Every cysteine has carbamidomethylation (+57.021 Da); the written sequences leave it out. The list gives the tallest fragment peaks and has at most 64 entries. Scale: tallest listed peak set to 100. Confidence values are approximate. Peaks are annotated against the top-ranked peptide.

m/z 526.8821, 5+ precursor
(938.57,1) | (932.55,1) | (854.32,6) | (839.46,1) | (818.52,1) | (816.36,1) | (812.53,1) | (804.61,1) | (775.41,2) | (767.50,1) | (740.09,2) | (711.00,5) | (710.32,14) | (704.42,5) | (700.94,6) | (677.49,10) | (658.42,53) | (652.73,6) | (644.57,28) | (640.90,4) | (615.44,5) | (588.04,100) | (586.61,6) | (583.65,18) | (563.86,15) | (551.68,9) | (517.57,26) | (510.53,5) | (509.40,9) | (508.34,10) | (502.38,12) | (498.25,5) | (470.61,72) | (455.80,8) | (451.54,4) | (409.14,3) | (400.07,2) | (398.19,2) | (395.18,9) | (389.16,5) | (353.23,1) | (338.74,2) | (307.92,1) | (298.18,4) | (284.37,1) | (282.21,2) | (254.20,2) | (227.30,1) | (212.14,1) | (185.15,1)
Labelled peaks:
y3 +EIK 389.16
y4 +I 502.38
b18^3 710.32
Call: KLQEDRMSDVINVTDIDRIEIK
How sure: probable
Modifications: none | Chemical formula: C111H192N32O39S | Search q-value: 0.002 | Source protein: Staphylococcal enterotoxin-like toxin (ssl2nm, A0A0H3K6Z4) | Residues: 206-227 | Neutral mass: 2629.374 Da

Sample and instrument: The sample analysed here came from Staphylococcus aureus subsp. aureus str. Newman. The sample: strain: Newman; material: cells; medium: chemically defined medium without methionine; treatment: methionine addition after methionine deprivation; dose: 10 mM methionine. enzyme=trypsin. Expect fragment mass errors of up to 0.5 m/z.